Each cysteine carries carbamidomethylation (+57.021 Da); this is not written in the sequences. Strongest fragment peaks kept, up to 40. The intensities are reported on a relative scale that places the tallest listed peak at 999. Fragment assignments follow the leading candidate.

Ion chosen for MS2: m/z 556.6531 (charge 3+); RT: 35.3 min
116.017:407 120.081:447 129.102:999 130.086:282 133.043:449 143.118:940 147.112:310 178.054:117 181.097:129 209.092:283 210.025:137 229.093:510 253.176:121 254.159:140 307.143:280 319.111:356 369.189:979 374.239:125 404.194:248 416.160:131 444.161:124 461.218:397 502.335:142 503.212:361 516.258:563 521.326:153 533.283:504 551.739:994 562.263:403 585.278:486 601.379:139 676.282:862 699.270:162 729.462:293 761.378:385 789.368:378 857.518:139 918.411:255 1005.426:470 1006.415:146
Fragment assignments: 147.112 y1 | 374.239 y3 | 502.335 y4 | 729.462 y6 | 857.518 y7 | 521.326 y9++ | 129.102 y1-H2O | 130.086 y1-NH3 | 143.118 a2
Candidate peptides:
#1 GLNNVEALQNLKNLK - 0.90
Chemical formula: C72H126N22O23
Theoretical neutral mass: 1666.9366 Da
Intensity explained: 23%
Bonds covered: 6 of 14
From protein: Acidic leucine-rich nuclear phosphoprotein 32 family member (LOC106588334, A0A1S3PYI5)
Position in protein: 102-116
Species: Salmo salar
Measured neutral mass: 1666.937 Da

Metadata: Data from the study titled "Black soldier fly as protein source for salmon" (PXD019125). The sample analysed here came from Salmo salar. Conditions of this sample: material: skin mucus; time: 7 weeks of feeding. The digesting enzyme was trypsin. Instrument and fragmentation method: Q Exactive, HCD.